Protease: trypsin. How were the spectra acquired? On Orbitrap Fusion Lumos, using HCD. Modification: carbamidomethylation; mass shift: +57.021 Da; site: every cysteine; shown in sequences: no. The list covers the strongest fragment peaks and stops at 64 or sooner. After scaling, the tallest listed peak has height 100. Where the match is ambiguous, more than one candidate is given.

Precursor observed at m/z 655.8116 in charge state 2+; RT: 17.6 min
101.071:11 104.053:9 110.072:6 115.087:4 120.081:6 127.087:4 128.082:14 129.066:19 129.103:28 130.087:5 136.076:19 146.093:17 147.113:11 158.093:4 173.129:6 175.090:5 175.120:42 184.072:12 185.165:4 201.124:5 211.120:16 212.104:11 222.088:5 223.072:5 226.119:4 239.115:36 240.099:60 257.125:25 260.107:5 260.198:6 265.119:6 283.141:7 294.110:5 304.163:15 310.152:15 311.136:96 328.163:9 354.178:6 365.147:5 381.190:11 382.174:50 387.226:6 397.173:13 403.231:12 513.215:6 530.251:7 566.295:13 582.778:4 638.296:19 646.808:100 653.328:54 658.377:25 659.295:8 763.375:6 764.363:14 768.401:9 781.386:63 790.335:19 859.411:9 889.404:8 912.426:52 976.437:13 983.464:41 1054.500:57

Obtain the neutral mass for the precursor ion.
Mass (neutral) 1309.609 Da, computed as (m/z − 1.00728) × 2.

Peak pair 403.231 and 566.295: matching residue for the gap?
The match is tyrosine (Y): gap 163.064, residue mass 163.063.

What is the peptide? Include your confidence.
QQAAMQSYVER
P(correct): 0.99

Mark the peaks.
y1 = 175.120; y2 = 304.163; y3 = 403.231; y4 = 566.295; y5 = 653.328; y6 = 781.386; y7 = 912.426; y8 = 983.464; y9 = 1054.500; b2 = 257.125; b3 = 328.163; y1-NH3 = 158.093; y6-H2O = 763.375; y6-NH3 = 764.363; y10-H2O 2+ = 582.778; b2-H2O = 239.115; b2-NH3 = 240.099; b3-H2O = 310.152; b3-NH3 = 311.136; b4-H2O = 381.190; b4-NH3 = 382.174; b5-NH3 = 513.215; a1 = 101.071; precursor-H2O 2+ = 646.808; int(MQ) = 260.107; M immonium = 104.053; Y immonium = 136.076

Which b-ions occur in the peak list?
b2 and b3.

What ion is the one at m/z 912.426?
That peak, m/z 912.426, is y7: the last 7 residues (MQSYVER), charge 1+.